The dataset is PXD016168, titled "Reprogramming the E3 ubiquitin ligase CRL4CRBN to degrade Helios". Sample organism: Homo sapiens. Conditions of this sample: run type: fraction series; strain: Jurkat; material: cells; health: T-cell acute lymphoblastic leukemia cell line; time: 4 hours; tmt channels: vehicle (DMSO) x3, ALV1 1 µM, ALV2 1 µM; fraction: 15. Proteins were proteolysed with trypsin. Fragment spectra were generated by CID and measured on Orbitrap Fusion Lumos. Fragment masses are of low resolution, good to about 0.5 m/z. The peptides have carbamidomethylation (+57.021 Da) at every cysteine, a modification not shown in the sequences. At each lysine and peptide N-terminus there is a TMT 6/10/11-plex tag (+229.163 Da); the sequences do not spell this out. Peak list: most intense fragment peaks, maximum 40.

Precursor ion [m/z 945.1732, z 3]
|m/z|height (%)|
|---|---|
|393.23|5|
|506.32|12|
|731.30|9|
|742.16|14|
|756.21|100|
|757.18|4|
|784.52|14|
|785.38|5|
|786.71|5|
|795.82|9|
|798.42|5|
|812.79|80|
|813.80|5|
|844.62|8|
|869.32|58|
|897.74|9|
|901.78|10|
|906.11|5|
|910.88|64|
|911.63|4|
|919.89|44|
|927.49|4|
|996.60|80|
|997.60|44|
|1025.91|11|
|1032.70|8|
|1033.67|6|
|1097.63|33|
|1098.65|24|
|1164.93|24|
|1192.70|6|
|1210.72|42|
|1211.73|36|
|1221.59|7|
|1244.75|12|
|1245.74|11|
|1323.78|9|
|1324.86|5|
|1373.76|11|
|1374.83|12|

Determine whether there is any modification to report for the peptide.
Modifications to report: none.

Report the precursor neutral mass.
Mass (neutral) 2832.498 Da, computed as (m/z − 1.00728) × 3.

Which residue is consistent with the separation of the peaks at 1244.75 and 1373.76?
Gap 129.01: glutamate (E), residue mass 129.04.

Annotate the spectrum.
b1 = 393.23; b2 = 506.32; y11++ = 731.30; b12++ = 756.21; y5 = 784.52; y5 isotope = 785.38; y12-H2O++ = 786.71; y12++ = 795.82; b13++ = 812.79; b6 = 844.62; b14++ = 869.32; y14++ = 901.78; b15++ = 919.89; y7 = 996.60; y7 isotope = 997.60; b17++ = 1025.91; b8 = 1032.70; b8 isotope = 1033.67; y8 = 1097.63; y8 isotope = 1098.65; y20++ = 1164.93; y9-H2O = 1192.70; y9 = 1210.72; y9 isotope = 1211.73; b10 = 1244.75; b10 isotope = 1245.74; y10 = 1323.78; y10 isotope = 1324.86; b11 = 1373.76; b11 isotope = 1374.83

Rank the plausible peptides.
YLPGAITSPDEHILTPDSSFSK (confidence 0.99)

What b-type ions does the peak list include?
b1, b2, b6, b8, b10, b11, b12, b13, b14, b15 and b17.

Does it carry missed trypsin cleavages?
The peptide contains none.

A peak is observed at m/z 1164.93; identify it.
m/z 1164.93 represents y20++, namely the last 20 residues (PGAITSPDEHILTPDSSFSK), charge 2+.